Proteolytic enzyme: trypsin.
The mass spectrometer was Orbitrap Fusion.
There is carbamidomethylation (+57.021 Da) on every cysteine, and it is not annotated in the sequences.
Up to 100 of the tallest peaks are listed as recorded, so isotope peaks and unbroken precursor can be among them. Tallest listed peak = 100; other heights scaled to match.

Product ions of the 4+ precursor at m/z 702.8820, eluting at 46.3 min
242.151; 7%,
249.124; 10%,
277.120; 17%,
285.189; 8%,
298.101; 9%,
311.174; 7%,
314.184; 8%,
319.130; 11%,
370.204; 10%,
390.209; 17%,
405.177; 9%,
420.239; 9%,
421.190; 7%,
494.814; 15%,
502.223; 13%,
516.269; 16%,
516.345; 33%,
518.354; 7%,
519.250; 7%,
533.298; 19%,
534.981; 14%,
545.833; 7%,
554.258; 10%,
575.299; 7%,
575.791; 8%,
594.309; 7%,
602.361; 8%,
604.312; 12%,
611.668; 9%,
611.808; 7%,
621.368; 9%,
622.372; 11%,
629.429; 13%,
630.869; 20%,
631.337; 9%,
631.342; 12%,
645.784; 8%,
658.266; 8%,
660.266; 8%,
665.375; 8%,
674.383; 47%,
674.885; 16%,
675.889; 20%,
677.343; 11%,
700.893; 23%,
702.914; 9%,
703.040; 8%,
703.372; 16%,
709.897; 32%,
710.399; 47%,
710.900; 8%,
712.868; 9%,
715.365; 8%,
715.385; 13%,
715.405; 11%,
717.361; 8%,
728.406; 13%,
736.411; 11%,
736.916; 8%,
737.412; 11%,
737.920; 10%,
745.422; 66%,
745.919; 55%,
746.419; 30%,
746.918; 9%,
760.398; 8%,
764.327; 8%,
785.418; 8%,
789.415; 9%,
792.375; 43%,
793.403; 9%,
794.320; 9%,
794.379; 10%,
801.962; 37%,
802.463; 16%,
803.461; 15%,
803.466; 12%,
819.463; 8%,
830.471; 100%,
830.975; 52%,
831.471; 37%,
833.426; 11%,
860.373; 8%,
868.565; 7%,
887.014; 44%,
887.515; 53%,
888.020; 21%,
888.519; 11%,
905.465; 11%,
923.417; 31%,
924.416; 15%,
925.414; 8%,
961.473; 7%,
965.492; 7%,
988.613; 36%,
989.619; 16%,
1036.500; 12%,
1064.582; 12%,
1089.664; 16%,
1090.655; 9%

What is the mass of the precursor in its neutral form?
Result 2807.499 Da; calc: (m/z − 1.00728) × 4.

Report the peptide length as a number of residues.
Its length is 27 residues.

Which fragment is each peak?
y_5: 516.345
y_6: 629.429
y_9: 988.613
y_9(2+): 494.814
y_10: 1089.664
y_11(2+): 602.361
y_12(2+): 630.869
y_13(2+): 674.383
y_14(2+): 709.897
y_15(2+): 745.422
y_16(2+): 801.962
y_16(3+): 534.981
y_17(2+): 830.471
y_18(2+): 887.014
b_2: 277.120
b_3: 390.209
b_6: 677.343
b_7: 792.375
b_8: 923.417
b_9: 1036.500
y_13-H2O(2+): 665.375
y_14-H2O(2+): 700.893
y_15-H2O(2+): 736.411
a_2: 249.124
int GIA: 242.151
y_13(2+) isotope: 674.885
y_14(2+) isotope: 710.399
y_14(2+) 2nd isotope: 710.900
y_15-H2O(2+) isotope: 736.916
y_15-H2O(2+) 2nd isotope: 737.412
y_15-H2O(2+) 3rd isotope: 737.920
y_15(2+) isotope: 745.919
y_15(2+) 2nd isotope: 746.419
y_15(2+) 3rd isotope: 746.918
y_16(2+) isotope: 802.463
y_17(2+) isotope: 830.975
y_17(2+) 2nd isotope: 831.471
y_18(2+) isotope: 887.515
y_18(2+) 2nd isotope: 888.020
y_18(2+) 3rd isotope: 888.519
b_8 isotope: 924.416
b_8 2nd isotope: 925.414
y_9 isotope: 989.619

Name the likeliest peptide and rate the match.
FEISSLDMIIGIAASGNTPYVLGALKK
Reliability: very high, 99%

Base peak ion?
Identity of m/z 830.471: y_17(2+) - the last 17 residues (GIAASGNTPYVLGALKK), charge 2+.

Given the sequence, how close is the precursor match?
Error -5.5 ppm vs. calculated m/z 702.8859.

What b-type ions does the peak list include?
b2, b3, b6, b7, b8 and b9.

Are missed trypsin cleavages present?
The missed-cleavage count is 1, with no cut after K26.